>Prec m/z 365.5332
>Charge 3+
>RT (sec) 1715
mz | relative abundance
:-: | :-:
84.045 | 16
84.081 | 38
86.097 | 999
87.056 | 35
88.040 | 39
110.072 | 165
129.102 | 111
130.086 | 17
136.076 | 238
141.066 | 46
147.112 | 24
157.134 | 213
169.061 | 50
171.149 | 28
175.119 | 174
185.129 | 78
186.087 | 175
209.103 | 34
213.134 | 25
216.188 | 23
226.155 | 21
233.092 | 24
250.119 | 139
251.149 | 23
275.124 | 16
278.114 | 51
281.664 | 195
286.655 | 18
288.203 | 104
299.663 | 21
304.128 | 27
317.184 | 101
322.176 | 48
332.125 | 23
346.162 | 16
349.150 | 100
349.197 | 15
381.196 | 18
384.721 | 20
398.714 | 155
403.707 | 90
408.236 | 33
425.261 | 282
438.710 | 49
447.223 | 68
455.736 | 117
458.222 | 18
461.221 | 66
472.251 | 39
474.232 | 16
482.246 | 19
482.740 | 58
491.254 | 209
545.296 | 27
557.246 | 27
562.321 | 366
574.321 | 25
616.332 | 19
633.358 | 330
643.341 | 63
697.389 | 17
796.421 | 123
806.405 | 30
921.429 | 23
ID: LANYAHHIR, 99%
Mods: none
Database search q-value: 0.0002
From protein: DUF6850 domain-containing protein (PBR_1379, D8DSX7)
Order not fixed by the main ion series: none
Identified fragments:
* 86.097 = imm(L/I)
* 87.056 = imm(N)
* 110.072 = imm(H)
* 136.076 = imm(Y)
* 157.134 = a2
* 175.119 = y1
* 185.129 = b2
* 186.087 = AN internal
* 209.103 = AH internal
* 213.134 = y3²⁺
* 250.119 = NY-CO internal
* 251.149 = HI internal
* 275.124 = HH internal
* 278.114 = NY internal
* 281.664 = y4²⁺
* 288.203 = y2
* 317.184 = y5²⁺
* 346.162 = AHH internal
* 349.150 = ANY internal
* 398.714 = y6²⁺
* 408.236 = y3-NH3
* 425.261 = y3
* 447.223 = y7-NH3²⁺
* 455.736 = y7²⁺
* 482.740 = y8-NH3²⁺
* 491.254 = y8²⁺
* 545.296 = y4-NH3
* 562.321 = y4
* 616.332 = y5-NH3
* 633.358 = y5
* 796.421 = y6

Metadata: The sample comes from Segatella baroniae B14. Experimental condition: strain: B14; material: cells; medium: M2-B. Digested with trypsin. The mass spectrometer used was Q Exactive HF, with HCD as the fragmentation method.